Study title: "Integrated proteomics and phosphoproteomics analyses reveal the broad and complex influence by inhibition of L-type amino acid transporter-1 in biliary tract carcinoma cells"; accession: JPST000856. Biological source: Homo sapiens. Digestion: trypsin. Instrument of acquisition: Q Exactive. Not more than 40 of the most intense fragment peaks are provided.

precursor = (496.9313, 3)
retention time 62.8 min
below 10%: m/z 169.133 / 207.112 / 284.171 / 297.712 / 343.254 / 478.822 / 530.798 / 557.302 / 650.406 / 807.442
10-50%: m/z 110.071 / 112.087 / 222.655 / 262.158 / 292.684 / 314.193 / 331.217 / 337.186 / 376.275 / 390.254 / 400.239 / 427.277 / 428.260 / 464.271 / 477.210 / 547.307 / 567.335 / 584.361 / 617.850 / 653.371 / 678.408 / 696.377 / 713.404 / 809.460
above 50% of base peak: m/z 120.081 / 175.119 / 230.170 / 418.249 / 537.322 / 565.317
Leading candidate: [TMT6plex]-TSFLEGT[Phospho]LRR (0.99)
Mods: a TMT 6/10/11-plex tag on the N-terminus and phosphorylation on T7 | Calculated mass: 1487.7700 Da | Matched intensity: 72% | Cleavages seen: 6 of 9 | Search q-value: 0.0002 | Organism: Homo sapiens | Neutral mass: 1487.772 Da | Order not shown by the fragments: L4-E5, G6-T7, L8-R9
Assigned peaks: imm R-NH3 = 112.09 | imm F = 120.08 | y1 = 175.12 | y3^2+ = 222.66 | tag ion = 230.17 | y5-H3PO4^2+ = 292.68 | y2-NH3 = 314.19 | b1 = 331.22 | a2 = 390.25 | b2-H2O = 400.24 | b2 = 418.25 | y3-NH3 = 427.28 | prec-H3PO4^3+ = 464.27 | y9-H3PO4^2+ = 530.80 | a3 = 537.32 | b3-H2O = 547.31 | b3 = 565.32 | y5-H3PO4 = 584.36 | y6-H3PO4 = 713.40 | b5 = 807.44